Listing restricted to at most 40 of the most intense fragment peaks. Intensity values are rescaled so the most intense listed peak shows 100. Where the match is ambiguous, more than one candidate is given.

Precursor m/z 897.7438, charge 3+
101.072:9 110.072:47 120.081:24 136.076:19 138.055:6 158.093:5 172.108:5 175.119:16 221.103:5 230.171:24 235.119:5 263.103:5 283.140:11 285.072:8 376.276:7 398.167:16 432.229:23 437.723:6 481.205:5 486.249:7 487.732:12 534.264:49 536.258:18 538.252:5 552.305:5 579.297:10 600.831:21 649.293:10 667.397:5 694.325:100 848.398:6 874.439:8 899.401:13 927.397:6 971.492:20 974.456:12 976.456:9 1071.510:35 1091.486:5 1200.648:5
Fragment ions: y1+ +R at 175.119, y5+ at 534.264, y6+ +D at 649.293, y8+ +PK[Succinyl] at 974.456, y8++ at 487.732, y9+ +P at 1071.510, y9++ at 536.258, b2+ +[TMT6plex]-SD at 432.229, b3+ +F at 579.297, b4+ +D at 694.325, b6+ +PG at 848.398, b7+ +Q at 976.456, b8+ +D at 1091.486, y1-NH3+ at 158.093, b14-NH3++ at 899.401, int HP at 235.119, int DF at 263.103, int PGQ at 283.140, int DPGQ at 398.167, int PPK[Succinyl]D at 538.252, imm Q at 101.072, imm H at 110.072, imm F at 120.081, imm Y at 136.076, cleaved tag at 230.171
Possible peptides:
1. [TMT6plex]-SDFDPGQDTYQHPPK[Succinyl]DSSGQR, 85%
Mods: a TMT 6/10/11-plex tag on the N-terminus and succinylation on K15 | Molecular formula: C111[13C]4H168N31[15N]O43 | Calculated mass: 2690.2048 Da | Mass error: +1.8 ppm | Share of listed intensity explained: 80% | Bond coverage: 11 of 20 | From protein: Aconitate hydratase, mitochondrial (Aco2, Q99KI0) | Measured neutral mass: 2690.210 Da | Residues whose order the peaks leave open: S1-D2, P5-G6, T9-H12, P14-K15, S17-Q20

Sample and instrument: Material from Mus musculus was analysed. Sample conditions: strain: C57BL/6 background; material: tibialis anterior muscle; health: mixed: healthy and Duchenne muscular dystrophy models; time: 80 weeks of age; multiplexed genotypes: wild type, mdx, mdx52 (3 mice each); fraction: IEF fraction 09. Protease used: trypsin. Recorded with HCD fragmentation (instrument: Q Exactive).